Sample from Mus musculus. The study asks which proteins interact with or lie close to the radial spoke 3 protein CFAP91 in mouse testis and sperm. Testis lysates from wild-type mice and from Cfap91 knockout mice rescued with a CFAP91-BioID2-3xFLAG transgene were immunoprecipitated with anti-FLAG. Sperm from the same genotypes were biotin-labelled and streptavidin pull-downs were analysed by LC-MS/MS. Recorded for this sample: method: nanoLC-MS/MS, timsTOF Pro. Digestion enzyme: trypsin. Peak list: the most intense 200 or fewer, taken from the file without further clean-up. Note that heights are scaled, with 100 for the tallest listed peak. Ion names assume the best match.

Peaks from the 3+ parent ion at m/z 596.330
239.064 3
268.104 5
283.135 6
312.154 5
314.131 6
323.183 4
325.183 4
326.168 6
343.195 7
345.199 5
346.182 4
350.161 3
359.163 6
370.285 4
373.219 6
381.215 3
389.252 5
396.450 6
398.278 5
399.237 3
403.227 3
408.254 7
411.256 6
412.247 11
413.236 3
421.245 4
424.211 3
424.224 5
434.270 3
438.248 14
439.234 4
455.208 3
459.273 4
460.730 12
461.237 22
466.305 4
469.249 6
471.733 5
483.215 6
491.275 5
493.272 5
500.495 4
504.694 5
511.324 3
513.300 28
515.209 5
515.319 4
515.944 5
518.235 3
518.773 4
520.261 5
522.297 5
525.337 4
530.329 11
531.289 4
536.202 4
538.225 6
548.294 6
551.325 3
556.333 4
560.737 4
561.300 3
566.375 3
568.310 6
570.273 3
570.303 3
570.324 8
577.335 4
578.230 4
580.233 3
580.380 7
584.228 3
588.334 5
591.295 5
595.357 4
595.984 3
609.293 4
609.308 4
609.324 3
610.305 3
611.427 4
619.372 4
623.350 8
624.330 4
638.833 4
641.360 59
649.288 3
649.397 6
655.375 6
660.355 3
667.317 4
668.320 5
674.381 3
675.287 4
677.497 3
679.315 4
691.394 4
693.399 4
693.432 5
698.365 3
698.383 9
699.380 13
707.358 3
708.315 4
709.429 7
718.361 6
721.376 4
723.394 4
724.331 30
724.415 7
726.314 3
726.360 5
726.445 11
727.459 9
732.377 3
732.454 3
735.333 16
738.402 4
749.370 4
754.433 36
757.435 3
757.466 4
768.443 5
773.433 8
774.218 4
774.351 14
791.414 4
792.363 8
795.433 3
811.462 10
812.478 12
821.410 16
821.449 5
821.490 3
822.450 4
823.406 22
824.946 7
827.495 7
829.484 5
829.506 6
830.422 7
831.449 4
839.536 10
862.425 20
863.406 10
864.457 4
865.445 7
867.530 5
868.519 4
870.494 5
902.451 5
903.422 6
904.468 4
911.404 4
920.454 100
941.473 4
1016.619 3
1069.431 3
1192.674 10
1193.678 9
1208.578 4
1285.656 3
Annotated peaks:
| m/z | ion |
|---|---|
| 438.248 | y3 |
| 609.308 | y5 |
| 724.331 | y6 |
| 823.406 | y7 |
| 920.454 | y8 |
| 460.730 | y8++ |
| 343.195 | b3 |
| 513.300 | b5 |
| 641.360 | b6 |
| 754.433 | b7 |
| 867.530 | b8 |
| 434.270 | b8++ |
| 323.183 | y2-H2O |
| 902.451 | y8-H2O |
| 903.422 | y8-NH3 |
| 325.183 | b3-H2O |
| 326.168 | b3-NH3 |
| 623.350 | b6-H2O |
| 624.330 | b6-NH3 |
| 726.445 | a7 |
| 839.536 | a8 |
| 312.154 | int(PVD) |
| 483.215 | int(PVDGN) |
Best candidate: DKVGLQILPVDGNPH(cam)K (70%); another sequence or form (30%)